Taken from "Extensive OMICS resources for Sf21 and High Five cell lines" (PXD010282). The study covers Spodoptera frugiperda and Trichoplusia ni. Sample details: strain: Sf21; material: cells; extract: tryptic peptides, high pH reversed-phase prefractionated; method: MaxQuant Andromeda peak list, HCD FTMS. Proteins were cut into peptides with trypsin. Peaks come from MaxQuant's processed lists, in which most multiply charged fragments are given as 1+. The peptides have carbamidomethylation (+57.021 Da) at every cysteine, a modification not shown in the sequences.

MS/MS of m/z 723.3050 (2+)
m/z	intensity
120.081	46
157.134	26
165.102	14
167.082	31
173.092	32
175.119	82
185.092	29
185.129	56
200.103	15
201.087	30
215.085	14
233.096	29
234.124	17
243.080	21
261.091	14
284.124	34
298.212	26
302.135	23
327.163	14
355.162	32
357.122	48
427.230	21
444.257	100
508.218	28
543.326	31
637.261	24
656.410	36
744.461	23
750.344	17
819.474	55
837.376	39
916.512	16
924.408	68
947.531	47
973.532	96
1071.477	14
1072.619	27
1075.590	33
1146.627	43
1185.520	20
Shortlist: {"EMNFSSIESMDR": "99%"}
Modified residues: none
Calculated monoisotopic mass: 1444.5963 Da
Bond coverage: 8 of 11
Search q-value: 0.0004
Protein match: Probable cGMP 3',5'-cyclic phosphodiesterase subunit delta (LOC118263372, A0A2H1VGT6)
Residues: 69-80
Neutral mass: 1444.595 Da
Residues whose order the peaks leave open: E1-M2, S9-D11
Fragment matches:
  120.081 imm(F)
  175.119 y1
  233.096 a2
  243.080 b2-H2O
  261.091 b2
  357.122 b3-H2O
  508.218 y4
  637.261 y5
  750.344 y6
  837.376 y7
  924.408 y8
  1071.477 y9
  1185.520 y10